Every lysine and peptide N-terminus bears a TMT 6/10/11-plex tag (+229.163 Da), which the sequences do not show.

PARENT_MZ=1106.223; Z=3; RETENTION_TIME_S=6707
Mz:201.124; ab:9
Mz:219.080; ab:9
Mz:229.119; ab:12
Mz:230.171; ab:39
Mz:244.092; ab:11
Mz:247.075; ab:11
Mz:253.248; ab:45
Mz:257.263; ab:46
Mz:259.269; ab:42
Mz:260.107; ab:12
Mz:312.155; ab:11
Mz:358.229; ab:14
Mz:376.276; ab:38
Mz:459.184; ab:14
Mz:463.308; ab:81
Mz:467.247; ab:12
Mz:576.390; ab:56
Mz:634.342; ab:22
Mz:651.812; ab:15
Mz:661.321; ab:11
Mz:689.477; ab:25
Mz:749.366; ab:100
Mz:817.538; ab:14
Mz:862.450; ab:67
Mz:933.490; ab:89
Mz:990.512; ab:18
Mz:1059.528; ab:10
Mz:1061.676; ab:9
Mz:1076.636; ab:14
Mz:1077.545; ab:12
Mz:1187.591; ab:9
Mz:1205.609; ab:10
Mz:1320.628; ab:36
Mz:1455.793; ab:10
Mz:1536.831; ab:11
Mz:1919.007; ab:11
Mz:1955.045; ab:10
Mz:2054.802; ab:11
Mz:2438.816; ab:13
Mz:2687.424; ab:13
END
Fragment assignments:
376.276,y1 +K
463.308,y2 +S
576.390,y3 +L
689.477,y4 +L
817.538,y5 +Q
1076.636,y7 +MQ
1536.831,y11
358.229,b1 +Q
634.342,b3 +FE
749.366,b4 +D
862.450,b5 +L
933.490,b6 +A
990.512,b7 +G
1077.545,b8 +S
1205.609,b9 +Q
1320.628,b10 +D
1059.528,b8-H2O
1187.591,b9-H2O
201.124,internal SI
219.080,internal DM-CO
229.119,internal DL
244.092,internal QD
247.075,internal DM
260.107,internal MQ
230.171,intact tag
First choice: QFEDLAGSQDMESIVETMMQQLLSK (0.99)
Modified residues: only the fixed ones; Molecular formula: C136[13C]8H236N32[15N]2O48S3; Calculated mass: 3315.6442 Da; Backbone bonds with an ion: 16 of 24; Order not shown by the fragments: F2-E3, M11-I14, V15-M18, M19-Q20

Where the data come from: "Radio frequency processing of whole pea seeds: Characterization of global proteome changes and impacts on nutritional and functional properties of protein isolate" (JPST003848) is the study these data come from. Sample organism: Lathyrus oleraceus subsp. oleraceus. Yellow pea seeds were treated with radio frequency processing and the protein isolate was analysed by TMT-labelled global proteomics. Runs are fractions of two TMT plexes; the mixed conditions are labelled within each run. Recorded for this sample: material: seed protein isolate. Digestion protease: trypsin. Mass spectrometer used: Q Exactive.